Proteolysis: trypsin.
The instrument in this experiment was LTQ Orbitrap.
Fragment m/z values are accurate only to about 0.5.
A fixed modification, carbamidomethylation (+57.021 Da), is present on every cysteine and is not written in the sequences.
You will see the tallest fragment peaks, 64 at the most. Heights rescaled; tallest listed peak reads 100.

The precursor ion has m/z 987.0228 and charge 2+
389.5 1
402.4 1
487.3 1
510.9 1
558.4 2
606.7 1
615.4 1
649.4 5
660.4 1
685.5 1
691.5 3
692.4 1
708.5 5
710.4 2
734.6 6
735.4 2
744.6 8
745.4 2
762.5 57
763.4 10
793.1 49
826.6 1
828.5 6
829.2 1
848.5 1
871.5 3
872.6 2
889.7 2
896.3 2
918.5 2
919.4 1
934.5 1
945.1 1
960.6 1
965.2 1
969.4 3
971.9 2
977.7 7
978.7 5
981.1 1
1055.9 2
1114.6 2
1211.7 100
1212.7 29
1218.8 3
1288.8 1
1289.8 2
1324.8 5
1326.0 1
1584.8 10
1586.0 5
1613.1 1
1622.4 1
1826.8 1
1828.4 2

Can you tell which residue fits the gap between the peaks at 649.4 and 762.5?
With a residue mass of 113.1, leucine or isoleucine (L/I) matches the gap of 113.1.

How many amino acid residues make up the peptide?
The peptide is 19 residues long.

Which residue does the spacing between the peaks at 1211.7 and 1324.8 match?
The observed gap, 113.1, agrees with the residue mass of leucine or isoleucine (L/I), 113.1.

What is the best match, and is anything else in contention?
LGFAPYLPPVEEGANSALK (secure)

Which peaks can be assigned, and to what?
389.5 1 n/a
402.4 1 n/a
487.3 1 n/a
510.9 1 n/a
558.4 2 n/a
606.7 1 n/a
615.4 1 n/a
649.4 5 b6
660.4 1 y7
685.5 1 n/a
691.5 3 n/a
692.4 1 n/a
708.5 5 n/a
710.4 2 n/a
734.6 6 a7
735.4 2 n/a
744.6 8 n/a
745.4 2 n/a
762.5 57 b7
763.4 10 b7 M+1
793.1 49 y15^2
826.6 1 n/a
828.5 6 y16^2
829.2 1 n/a
848.5 1 n/a
871.5 3 n/a
872.6 2 n/a
889.7 2 n/a
896.3 2 n/a
918.5 2 n/a
919.4 1 n/a
934.5 1 n/a
945.1 1 n/a
960.6 1 n/a
965.2 1 n/a
969.4 3 n/a
971.9 2 n/a
977.7 7 n/a
978.7 5 n/a
981.1 1 n/a
1055.9 2 n/a
1114.6 2 y11
1211.7 100 y12
1212.7 29 y12 M+1
1218.8 3 n/a
1288.8 1 n/a
1289.8 2 n/a
1324.8 5 y13
1326.0 1 y13 M+1
1584.8 10 y15
1586.0 5 n/a
1613.1 1 n/a
1622.4 1 n/a
1826.8 1 n/a
1828.4 2 n/a

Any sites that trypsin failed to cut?
The peptide contains none.